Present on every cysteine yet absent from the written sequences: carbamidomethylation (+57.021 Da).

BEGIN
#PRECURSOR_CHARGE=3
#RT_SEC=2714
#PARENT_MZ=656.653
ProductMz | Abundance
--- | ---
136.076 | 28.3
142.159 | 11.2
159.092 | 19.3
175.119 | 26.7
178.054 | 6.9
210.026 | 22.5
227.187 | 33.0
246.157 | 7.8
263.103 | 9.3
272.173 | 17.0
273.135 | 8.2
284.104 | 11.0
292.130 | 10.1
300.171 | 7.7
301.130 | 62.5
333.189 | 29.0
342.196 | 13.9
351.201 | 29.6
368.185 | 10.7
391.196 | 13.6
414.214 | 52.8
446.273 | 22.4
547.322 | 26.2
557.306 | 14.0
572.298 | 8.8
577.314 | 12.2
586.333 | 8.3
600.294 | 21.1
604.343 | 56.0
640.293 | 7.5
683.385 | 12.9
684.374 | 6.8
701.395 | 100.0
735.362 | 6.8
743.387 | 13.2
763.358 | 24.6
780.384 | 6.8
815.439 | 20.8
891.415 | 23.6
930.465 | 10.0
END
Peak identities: 175.119 = y1 +R | 246.157 = y2 +A | 333.189 = y3 +S | 446.273 = y4 +L | 547.322 = y5 +T | 604.343 = y6 +G | 701.395 = y7 +P | 351.201 = y7++ | 815.439 = y8 +N | 930.465 = y9 +D | 301.130 = b2 +YH | 414.214 = b3 +L | 600.294 = b4 +W | 763.358 = b5 +Y | 891.415 = b6 +Q | 586.333 = y6-H2O | 683.385 = y7-H2O | 684.374 = y7-NH3 | 342.196 = y7-H2O++ | 273.135 = a2 | 572.298 = a4 | 735.362 = a5 | 263.103 = internal-FD | 292.130 = internal-YQ | 300.171 = internal-LW | 136.076 = imm(Y) | 159.092 = imm(W)
First choice: YHLWYQFDNPGTLSAR (confidence 0.99)
Modified residues: none
Theoretical neutral mass: 1966.9326 Da
Bonds covered: 14 of 15
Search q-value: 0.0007
Protein: VPLPA-CTERM protein sorting domain-containing protein (NITINOP_0453, A0A0S4KN69)
Protein positions: 40-55
Species: Candidatus Nitrospira
Precursor neutral mass: 1966.937 Da
Residues the ladder does not order: Y1-H2

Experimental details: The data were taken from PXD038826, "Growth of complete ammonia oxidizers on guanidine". organism=Candidatus Nitrospira inopinata. Digestion of the proteins employed trypsin. Acquisition: HCD on Q Exactive HF.